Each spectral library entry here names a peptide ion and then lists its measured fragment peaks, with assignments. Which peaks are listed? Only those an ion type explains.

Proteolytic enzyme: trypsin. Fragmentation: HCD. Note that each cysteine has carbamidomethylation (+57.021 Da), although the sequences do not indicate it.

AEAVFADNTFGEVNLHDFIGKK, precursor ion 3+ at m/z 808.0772
173.09	40	a2+
201.09	95	b2+
272.12	100	b3+
332.23	22	y3+
343.20	16	a4+
371.19	16	b4+
592.38	14	y5+
707.41	15	y6+
752.41	17	y13++
844.46	23	y7+
952.98	32	y17++
1017.51	14	y18-H2O++
1026.51	32	y18++
1071.58	20	y9+
1170.65	18	y10+
1356.71	31	y12+
Confidence: 99%